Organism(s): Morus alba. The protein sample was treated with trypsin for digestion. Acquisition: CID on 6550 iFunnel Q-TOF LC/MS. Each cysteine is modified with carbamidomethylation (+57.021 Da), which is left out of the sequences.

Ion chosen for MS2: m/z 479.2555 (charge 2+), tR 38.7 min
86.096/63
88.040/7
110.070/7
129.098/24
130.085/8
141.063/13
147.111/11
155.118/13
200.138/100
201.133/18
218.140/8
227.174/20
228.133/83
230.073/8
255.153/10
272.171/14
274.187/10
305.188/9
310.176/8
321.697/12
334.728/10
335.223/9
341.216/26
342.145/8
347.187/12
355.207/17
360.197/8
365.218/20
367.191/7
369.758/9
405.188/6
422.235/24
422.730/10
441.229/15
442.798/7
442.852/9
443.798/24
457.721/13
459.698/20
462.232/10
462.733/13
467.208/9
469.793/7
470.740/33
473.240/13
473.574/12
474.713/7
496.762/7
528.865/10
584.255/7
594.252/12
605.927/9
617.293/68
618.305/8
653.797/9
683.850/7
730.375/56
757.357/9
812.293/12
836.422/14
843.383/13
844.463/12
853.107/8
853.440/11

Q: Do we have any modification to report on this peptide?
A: Nope.

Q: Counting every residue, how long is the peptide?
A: 8 residues long.

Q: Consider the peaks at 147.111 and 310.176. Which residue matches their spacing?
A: The gap amounts to 163.065; the matching residue is tyrosine (Y) at residue mass 163.063.

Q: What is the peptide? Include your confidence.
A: NLLYSGYK, probability 99%

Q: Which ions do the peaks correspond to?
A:
| m/z | ion |
|---|---|
| 86.096 | imm(L/I) |
| 130.085 | y1-NH3 |
| 147.111 | y1 |
| 200.138 | a2 |
| 227.174 | internal-LL |
| 228.133 | b2 |
| 310.176 | y2 |
| 341.216 | b3 |
| 367.191 | y3 |
| 422.235 | y7²⁺ |
| 470.740 | prec-NH3²⁺ |
| 617.293 | y5 |
| 730.375 | y6 |

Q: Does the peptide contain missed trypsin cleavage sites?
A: None were missed.

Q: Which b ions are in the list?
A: b2 and b3.

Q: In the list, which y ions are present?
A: y1, y2, y3, y5, y6 and y7.